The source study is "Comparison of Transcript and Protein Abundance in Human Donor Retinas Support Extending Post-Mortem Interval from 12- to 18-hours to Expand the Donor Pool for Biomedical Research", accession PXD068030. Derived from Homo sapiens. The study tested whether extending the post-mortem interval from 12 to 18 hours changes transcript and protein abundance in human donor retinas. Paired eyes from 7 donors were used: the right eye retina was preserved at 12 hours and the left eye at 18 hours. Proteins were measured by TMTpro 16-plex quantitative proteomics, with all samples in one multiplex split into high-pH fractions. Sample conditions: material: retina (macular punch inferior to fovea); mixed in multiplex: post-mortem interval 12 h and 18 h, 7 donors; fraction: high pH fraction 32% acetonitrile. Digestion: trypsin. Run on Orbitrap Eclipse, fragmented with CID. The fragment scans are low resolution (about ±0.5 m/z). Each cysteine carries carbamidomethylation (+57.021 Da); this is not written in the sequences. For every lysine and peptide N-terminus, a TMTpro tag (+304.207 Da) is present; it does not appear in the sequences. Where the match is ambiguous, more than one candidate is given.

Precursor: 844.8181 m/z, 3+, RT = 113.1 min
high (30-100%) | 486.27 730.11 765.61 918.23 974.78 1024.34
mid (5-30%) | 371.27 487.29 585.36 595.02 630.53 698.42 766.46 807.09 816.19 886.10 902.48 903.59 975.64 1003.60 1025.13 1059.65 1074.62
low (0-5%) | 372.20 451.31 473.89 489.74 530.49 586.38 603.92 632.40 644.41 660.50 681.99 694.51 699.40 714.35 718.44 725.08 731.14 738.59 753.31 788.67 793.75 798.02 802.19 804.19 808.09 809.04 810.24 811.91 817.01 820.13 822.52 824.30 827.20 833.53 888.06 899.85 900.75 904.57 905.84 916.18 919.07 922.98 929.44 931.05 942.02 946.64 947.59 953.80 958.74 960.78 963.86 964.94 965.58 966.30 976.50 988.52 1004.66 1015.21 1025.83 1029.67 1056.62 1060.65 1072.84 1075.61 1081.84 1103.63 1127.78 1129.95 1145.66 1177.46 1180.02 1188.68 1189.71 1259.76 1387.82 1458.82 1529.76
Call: ATTAALLLEAQAATGFLVDPVR
Probability correct: 99%
Close rivals: -
Calculated mass: 2531.4284 Da
Precursor error: +1.6 ppm
Matched intensity: 71%
Bonds covered: 12 of 21
Neutral mass: 2531.432 Da
Order not shown by the fragments: A1-L7, G15-F16, P20-R22
Explained peaks: {"371.27": "y3", "486.27": "y4", "585.36": "y5", "698.42": "y6", "902.48": "y8", "1003.60": "y9", "1074.62": "y10", "1145.66": "y11", "946.64": "b7", "1059.65": "b8", "1188.68": "b9", "1259.76": "b10", "630.53": "b10(2+)", "1387.82": "b11", "1458.82": "b12", "730.11": "b12(2+)", "765.61": "b13(2+)", "816.19": "b14(2+)", "918.23": "b16(2+)", "974.78": "b17(2+)", "1024.34": "b18(2+)", "807.09": "b14-18(2+)", "965.58": "b17-18(2+)", "1015.21": "b18-18(2+)", "372.20": "y3 13C", "487.29": "y4 13C", "586.38": "y5 13C", "699.40": "y6 13C", "903.59": "y8 13C", "947.59": "b7 13C", "1004.66": "y9 13C", "1060.65": "b8 13C", "1075.61": "y10 13C", "1189.71": "b9 13C"}